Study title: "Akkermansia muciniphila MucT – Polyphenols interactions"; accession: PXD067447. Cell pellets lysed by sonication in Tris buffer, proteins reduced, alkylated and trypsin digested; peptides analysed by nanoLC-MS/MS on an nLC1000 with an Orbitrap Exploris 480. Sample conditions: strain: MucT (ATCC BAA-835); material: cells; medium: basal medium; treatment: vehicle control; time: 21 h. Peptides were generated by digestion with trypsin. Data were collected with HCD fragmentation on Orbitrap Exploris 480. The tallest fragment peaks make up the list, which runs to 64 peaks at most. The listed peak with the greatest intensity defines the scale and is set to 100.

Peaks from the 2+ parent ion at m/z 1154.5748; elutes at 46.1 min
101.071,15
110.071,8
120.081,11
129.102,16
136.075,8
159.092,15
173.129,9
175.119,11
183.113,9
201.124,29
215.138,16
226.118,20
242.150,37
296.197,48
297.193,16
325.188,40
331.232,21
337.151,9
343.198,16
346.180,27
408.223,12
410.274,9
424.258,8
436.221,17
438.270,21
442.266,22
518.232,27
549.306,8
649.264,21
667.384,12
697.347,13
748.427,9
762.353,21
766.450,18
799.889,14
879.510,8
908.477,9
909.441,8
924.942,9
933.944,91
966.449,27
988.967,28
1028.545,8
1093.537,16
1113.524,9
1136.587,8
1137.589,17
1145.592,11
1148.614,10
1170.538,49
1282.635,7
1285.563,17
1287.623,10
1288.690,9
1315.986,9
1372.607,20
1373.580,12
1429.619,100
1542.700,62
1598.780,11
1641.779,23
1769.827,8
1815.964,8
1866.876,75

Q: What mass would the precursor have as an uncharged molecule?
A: Mass (neutral) 2307.135 Da, computed as (m/z − 1.00728) × 2.

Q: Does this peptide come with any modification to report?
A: None.

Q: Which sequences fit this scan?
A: VTIQPGAVIGSDGFGFLMGDNGR (99%)

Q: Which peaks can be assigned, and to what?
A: 175.119: y1+ +R | 346.180: y3+ +NG | 518.232: y5+ +GD | 649.264: y6+ +M | 762.353: y7+ +L | 966.449: y9+ +GF | 1113.524: y10+ +F | 1170.538: y11+ +G | 1285.563: y12+ +D | 1372.607: y13+ +S | 1429.619: y14+ +G | 1542.700: y15+ +I | 1641.779: y16+ +V | 1769.827: y18+ +GA | 1866.876: y19+ +P | 933.944: y19++ | 201.124: b2+ +VT | 442.266: b4+ +IQ | 667.384: b7+ +PGA | 766.450: b8+ +V | 924.942: y19-H2O++ | 988.967: y20-H2O++ | 183.113: b2-H2O+ | 296.197: b3-H2O+ | 424.258: b4-H2O+ | 748.427: b8-H2O+ | 173.129: a2+ | 215.138: internal TI | 226.118: internal QP | 242.150: internal IQ | 325.188: internal PGAV | 343.198: internal TIQ | 438.270: internal PGAVI | 101.071: Imm-Q | 120.081: Imm-F

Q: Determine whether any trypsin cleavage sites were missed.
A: Missed cleavages: none.

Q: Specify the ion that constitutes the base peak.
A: The peak at m/z 1429.619 is the ion y14+, which here means the last 14 residues (GSDGFGFLMGDNGR), charge 1+.

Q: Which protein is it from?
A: UDP-3-O-acylglucosamine N-acyltransferase (lpxD, B2UND2), residues 173 to 195.

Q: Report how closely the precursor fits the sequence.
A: m/z (calc) = 1154.5732; error = +1.4 ppm.